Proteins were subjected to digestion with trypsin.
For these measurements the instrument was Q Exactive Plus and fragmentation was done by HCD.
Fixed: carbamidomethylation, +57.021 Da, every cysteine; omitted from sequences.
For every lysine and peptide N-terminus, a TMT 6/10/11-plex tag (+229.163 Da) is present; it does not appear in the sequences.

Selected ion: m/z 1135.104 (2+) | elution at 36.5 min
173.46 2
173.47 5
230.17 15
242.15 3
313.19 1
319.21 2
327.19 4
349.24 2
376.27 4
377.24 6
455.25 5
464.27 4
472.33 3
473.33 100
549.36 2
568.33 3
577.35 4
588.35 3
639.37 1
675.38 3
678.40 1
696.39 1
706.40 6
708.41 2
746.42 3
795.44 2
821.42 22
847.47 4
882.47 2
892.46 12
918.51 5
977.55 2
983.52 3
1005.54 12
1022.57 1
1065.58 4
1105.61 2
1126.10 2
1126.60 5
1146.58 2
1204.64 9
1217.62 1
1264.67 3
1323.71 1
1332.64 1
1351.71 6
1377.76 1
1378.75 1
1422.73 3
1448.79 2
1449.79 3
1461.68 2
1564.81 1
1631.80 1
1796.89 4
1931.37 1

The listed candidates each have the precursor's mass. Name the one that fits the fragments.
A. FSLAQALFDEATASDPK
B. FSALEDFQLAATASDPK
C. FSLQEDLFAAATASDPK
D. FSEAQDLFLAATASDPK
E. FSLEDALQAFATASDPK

Selected: E, FSLEDALQAFATASDPK. A count of matched b and y ions gives 13 for A, 14 for B, 14 for C, 12 for D and 21 for E.

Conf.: 0.99
Assigned peaks: y1 376.27, y2 473.33, y3 588.35, y4 675.38, y5 746.42, y6 847.47, y7 918.51, y8 1065.58, y10 1264.67, y11 1377.76, y12 1448.79, b1 377.24, b2 464.27, b3 577.35, b4 706.40, b5 821.42, b6 892.46, b7 1005.54, b9 1204.64, b10 1351.71, b15 1796.89, a1 349.24, a3 549.36, a4 678.40, a7 977.55, a10 1323.71, precursor-H2O++ 1126.10, precursor-NH3++ 1126.60, int LQ 242.15, int ALQ 313.19, tag ion 230.17, y12 13C 1449.79